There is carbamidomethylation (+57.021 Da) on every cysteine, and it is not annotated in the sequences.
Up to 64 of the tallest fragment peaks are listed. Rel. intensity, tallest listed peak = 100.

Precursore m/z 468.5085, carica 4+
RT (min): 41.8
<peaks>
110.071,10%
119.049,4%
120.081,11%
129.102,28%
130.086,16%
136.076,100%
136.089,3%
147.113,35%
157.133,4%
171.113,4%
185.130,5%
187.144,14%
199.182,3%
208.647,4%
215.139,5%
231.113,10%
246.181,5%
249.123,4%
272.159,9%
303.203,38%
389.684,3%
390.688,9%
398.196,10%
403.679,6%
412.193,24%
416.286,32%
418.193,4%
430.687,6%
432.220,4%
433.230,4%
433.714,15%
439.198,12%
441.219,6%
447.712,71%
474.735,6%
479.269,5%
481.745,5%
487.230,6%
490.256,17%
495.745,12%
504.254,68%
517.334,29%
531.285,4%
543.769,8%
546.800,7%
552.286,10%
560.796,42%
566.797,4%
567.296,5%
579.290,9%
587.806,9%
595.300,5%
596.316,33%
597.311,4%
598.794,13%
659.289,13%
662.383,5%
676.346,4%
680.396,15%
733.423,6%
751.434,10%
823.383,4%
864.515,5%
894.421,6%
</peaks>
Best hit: NGQTREHALLAYTLGVK
Reliability: confident, 99%
Other possibilities: -
Modified residues: none | Error: -0.6 ppm | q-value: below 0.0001 | Order not fixed by the main ion series: N1-H7
Labelled peaks: 136.076: immonium Y; 447.712: b8^2; 504.254: b9^2; 560.796: b10^2; 303.203: y3; 147.113: y1; 596.316: b11^2; 416.286: y4; 517.334: y5; 129.102: y1-H2O; 412.193: b7^2; 130.086: y1-NH3; 680.396: y6; 187.144: internal-TL-CO; 439.198: b8-NH3^2; 495.745: b9-NH3^2; 110.071: immonium H; 552.286: b10-NH3^2; 751.434: y7; 587.806: b11-NH3^2; 272.159: internal-TLG; 894.421: b8; 733.423: y7-H2O; 403.679: b7-NH3^2; 864.515: y8; 246.181: y2; 215.139: internal-TL; 185.130: internal-AL; 662.383: y6-H2O; 171.113: internal-LG; 208.647: y4^2; 157.133: internal-AL-CO; 823.383: b7

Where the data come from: Species listed for the study: Homo sapiens and Mus musculus. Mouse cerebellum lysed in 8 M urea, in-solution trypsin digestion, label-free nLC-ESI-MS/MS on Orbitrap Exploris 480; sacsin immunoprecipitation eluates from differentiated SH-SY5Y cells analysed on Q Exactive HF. Recorded for this sample: strain: C57BL/6; material: cerebellum; genotype: Sacs knockout; extract: whole tissue lysate (8 M urea); method: Orbitrap Exploris 480. Proteins were cut into peptides with trypsin. Dissociation method: HCD.